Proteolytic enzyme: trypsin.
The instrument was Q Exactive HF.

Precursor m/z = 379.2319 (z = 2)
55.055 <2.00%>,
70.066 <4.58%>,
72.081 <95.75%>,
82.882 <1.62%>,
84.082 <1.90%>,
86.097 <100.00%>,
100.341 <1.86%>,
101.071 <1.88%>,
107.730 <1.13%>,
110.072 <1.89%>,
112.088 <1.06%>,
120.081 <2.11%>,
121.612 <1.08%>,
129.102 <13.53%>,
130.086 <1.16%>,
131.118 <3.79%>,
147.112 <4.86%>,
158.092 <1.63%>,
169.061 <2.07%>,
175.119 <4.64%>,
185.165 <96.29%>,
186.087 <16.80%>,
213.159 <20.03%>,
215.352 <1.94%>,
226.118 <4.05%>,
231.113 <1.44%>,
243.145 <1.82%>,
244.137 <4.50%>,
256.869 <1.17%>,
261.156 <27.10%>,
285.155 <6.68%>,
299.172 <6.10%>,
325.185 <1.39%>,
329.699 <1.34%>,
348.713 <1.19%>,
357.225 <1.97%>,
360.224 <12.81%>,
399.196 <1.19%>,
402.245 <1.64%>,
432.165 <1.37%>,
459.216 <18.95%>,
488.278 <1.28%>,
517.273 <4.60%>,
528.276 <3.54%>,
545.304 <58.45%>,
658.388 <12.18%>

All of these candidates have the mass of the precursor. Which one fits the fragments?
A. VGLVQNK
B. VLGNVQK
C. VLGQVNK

C, i.e. VLGQVNK.

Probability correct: 0.99
Peak assignments:
72.081 → Imm-V
84.082 → Imm-K-NH3
86.097 → Imm-L/I
101.071 → Imm-Q
129.102 → y1-H2O
130.086 → y1-NH3
147.112 → y1
158.092 → internal GQ-CO
185.165 → a2
186.087 → internal GQ
213.159 → b2
243.145 → y2-H2O
261.156 → y2
285.155 → internal GQV
299.172 → internal LGQ
329.699 → y6 2+
360.224 → y3
399.196 → internal GQVN
488.278 → y4
528.276 → y5-NH3
545.304 → y5
658.388 → y6